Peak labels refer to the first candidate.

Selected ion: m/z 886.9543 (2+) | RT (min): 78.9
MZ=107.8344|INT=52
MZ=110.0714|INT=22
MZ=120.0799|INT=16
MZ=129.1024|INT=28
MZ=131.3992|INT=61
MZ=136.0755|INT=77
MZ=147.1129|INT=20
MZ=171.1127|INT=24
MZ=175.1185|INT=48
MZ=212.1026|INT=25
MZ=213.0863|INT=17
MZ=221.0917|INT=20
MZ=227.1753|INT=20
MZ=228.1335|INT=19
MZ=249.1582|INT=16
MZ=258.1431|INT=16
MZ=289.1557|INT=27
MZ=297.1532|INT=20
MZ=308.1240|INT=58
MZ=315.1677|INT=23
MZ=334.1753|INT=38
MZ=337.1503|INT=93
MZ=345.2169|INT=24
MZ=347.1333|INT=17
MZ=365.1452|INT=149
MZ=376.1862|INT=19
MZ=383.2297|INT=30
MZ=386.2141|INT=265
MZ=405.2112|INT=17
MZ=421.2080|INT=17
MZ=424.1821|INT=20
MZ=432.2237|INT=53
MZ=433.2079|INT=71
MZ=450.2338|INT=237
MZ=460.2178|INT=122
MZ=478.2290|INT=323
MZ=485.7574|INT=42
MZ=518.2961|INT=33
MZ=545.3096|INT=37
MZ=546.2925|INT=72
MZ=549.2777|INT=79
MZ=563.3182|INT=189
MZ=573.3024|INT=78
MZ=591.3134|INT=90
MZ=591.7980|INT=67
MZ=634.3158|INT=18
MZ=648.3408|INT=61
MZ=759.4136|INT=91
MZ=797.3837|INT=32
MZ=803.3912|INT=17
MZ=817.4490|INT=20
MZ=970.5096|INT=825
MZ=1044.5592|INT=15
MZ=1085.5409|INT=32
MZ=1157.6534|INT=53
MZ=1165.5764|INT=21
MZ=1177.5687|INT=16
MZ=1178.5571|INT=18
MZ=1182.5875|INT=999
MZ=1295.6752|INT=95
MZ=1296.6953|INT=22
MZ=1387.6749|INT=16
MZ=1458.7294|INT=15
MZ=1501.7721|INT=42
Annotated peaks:
m/z 175.1185: y1
m/z 386.2141: y3
m/z 549.2777: y4
m/z 759.4136: y6
m/z 970.5096: y8
m/z 485.7574: y8++
m/z 1085.5409: y9
m/z 1182.5875: y10
m/z 591.7980: y10++
m/z 1295.6752: y11
m/z 648.3408: y11++
m/z 1458.7294: y12
m/z 171.1127: b2
m/z 258.1431: b3
m/z 315.1677: b4
m/z 478.2290: b5
m/z 591.3134: b6
m/z 803.3912: b8
m/z 1387.6749: b13
m/z 297.1532: b4-H2O
m/z 460.2178: b5-H2O
m/z 573.3024: b6-H2O
m/z 450.2338: a5
m/z 563.3182: a6
m/z 212.1026: internal PN
m/z 213.0863: internal PD
m/z 221.0917: internal GY
m/z 308.1240: internal SGY
m/z 334.1753: internal GYI
m/z 365.1452: internal GSGY
m/z 421.2080: internal SGYI
m/z 424.1821: internal PDPN
m/z 634.3158: internal PDPNPL
m/z 136.0755: immonium Y
Putative peptide: IGSGYIPDPNPLYPNR
Confidence: 99%
Next best: -
Modified residues: none | Chemical formula: C81H121N21O24 | Monoisotopic mass: 1771.8893 Da | Precursor error: +2.7 ppm | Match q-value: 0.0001 | Neutral mass: 1771.894 Da

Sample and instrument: The biological source of the sample is Marchantia polymorpha. Recorded for this sample: run type: fraction series; material: thallus with rhizoids; pooled conditions: Tak-1, Tak-2, Mpfer-1, Mpmri-1; extract: strong cation exchange fractionation; fraction: SCX fraction 7. Proteolytic enzyme: trypsin. How were the spectra acquired? On Q Exactive Plus, using HCD.